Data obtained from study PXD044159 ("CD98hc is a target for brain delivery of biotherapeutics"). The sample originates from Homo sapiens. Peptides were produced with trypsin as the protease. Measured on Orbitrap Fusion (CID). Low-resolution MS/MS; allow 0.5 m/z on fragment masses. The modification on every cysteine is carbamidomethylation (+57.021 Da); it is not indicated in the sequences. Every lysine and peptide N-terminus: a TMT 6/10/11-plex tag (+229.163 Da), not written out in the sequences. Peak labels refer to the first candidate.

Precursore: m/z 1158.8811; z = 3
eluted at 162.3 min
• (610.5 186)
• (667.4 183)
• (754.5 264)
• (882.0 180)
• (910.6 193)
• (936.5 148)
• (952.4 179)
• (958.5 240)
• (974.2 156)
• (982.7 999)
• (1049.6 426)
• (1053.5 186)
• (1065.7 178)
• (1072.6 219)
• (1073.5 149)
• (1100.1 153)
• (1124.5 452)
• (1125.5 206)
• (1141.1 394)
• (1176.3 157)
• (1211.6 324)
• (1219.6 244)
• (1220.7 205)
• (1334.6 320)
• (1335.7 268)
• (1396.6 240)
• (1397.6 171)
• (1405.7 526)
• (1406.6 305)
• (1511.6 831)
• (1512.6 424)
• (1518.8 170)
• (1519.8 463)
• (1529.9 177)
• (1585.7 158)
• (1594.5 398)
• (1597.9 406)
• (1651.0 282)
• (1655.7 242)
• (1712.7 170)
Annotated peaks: y5+ 667.4 | y6+ 754.5 | y8+ 958.5 | y9+ 1072.6 | y10+ 1219.6 | y10++ 610.5 | y11+ 1334.6 | y12+ 1405.7 | y13+ 1518.8 | y15++ 882.0 | y16++ 910.6 | y18++ 982.7 | y22++ 1176.3 | b6+ 952.4 | b7+ 1053.5 | b8+ 1124.5 | b11+ 1396.6 | b12+ 1511.6 | b14+ 1655.7 | b15+ 1712.7 | b27++ 1529.9 | b28++ 1594.5 | b29++ 1651.0 | y23++ or b9+ 1211.6 | y9+ M+1 1073.5 | b8+ M+1 1125.5 | y10+ M+1 1220.7 | y11+ M+1 1335.7 | b11+ M+1 1397.6 | y12+ M+1 1406.6 | b12+ M+1 1512.6
Top candidate: EGTFCQTASGQDGSGPFLADFNGFSHLELR, very high, 99%
Mods: only the fixed ones
Molecular formula: C149[13C]4H225N40[15N]O50S
Precursor error: +1.9 ppm
Cleavages seen: 18 of 29
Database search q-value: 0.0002
Protein: Agrin (AGRN, O00468)
Residues: 1620-1649
Order taken from the database: E1-Q6, S9-Q11, G13-S14, P16-F17, G23-F24, H26-L27